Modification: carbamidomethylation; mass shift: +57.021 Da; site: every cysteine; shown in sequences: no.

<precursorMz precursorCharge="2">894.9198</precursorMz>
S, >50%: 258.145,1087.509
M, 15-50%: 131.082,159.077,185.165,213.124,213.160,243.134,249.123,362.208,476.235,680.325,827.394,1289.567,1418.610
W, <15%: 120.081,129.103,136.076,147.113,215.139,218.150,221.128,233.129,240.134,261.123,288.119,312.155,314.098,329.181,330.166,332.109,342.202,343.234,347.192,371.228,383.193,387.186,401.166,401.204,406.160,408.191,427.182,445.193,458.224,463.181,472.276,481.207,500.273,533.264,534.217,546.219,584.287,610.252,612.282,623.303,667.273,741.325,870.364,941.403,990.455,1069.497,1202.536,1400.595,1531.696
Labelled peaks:
ion	m/z
b3	258.145
y9	1087.509
y6	680.325
b2	159.077
y7	827.394
int(LE)	243.134
y11	1289.567
int(VL)	213.160
y4	476.235
y12	1418.610
int(VL-CO)	185.165
a2	131.082
b4	371.228
int(PY)	261.123
y5	623.303
int(LE-CO)	215.139
y3	347.192
y2	218.150
int(PY-CO)	233.129
int(PYF)	408.191
y10	1202.536
y13	1531.696
int(PYFGFE)	741.325
y8	990.455
int(PYFGF)	612.282
int(VLE)	342.202
int(LESD)	445.193
y3-H2O	329.181
y1	147.113
b5	500.273
y3-NH3	330.166
int(ESD)	332.109
a4	343.234
y4-H2O	458.224
imm(F)	120.081
imm(Y)	136.076
y9-H2O	1069.497
int(FEE)	406.160
y12-H2O	1400.595
y1-H2O	129.103
int(ESD-H2O)	314.098
int(SDPY)	463.181
a5	472.276
int(FGFE)	481.207
b3-H2O	240.134
ID: SAVLESDPYFGFEEAK
Match probability: 0.99
Also possible: none
Modifications: none
Calculated mass: 1787.8254 Da
Explained intensity: 81%
Bond coverage: 14 of 15
Protein match: 4'-phosphopantetheine phosphatase (PANK4, Q9NVE7)
Protein positions: 575-590
Precursor neutral mass: 1787.825 Da

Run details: This sample is of Homo sapiens origin. Conditions of this sample: clinical group: histologically normal; time: adult; material: monocytes; extract: basic reversed-phase peptide fractionation; method: basic reversed-phase fractionation, LTQ Orbitrap Elite; fraction: 17. Fragmentation technique: HCD.